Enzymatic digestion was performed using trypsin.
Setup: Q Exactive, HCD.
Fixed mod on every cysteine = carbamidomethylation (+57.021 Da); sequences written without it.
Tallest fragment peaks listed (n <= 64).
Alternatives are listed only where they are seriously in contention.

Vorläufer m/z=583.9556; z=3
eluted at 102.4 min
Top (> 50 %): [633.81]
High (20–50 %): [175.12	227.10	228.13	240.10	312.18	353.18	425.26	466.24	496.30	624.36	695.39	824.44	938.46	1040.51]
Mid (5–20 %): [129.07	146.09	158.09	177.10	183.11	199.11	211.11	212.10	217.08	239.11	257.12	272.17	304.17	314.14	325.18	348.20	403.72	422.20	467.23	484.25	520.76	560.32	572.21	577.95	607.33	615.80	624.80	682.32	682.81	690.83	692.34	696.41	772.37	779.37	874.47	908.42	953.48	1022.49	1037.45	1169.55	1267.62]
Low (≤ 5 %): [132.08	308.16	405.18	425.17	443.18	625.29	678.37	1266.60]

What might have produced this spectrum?
QQLNPESEEAQALHR [confident]

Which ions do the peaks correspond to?
158.09	y1-NH3
175.12	y1
199.11	int. PE-CO
212.10	int. NP
217.08	int. ES
227.10	int. PE
228.13	int. LN
239.11	b2-H2O
240.10	b2-NH3
257.12	b2
304.17	y5-NH3 2+
312.18	y2
314.14	int. PES
325.18	int. LNP
348.20	y6 2+
353.18	b3-NH3
403.72	y7-H2O 2+
425.26	y3
443.18	int. PESE
466.24	b4-H2O
484.25	b4
496.30	y4
520.76	y9 2+
577.95	p-H2O 3+
607.33	y5-NH3
624.36	y5
624.80	y11-H2O 2+
625.29	y11-NH3 2+
633.81	y11 2+
678.37	y6-NH3
682.32	y12-NH3 2+
690.83	y12 2+
692.34	b6-H2O
695.39	y6
779.37	b7-H2O
824.44	y7
908.42	b8-H2O
953.48	y8
1022.49	y9-H2O
1037.45	b9-H2O
1040.51	y9
1169.55	y10
1266.60	y11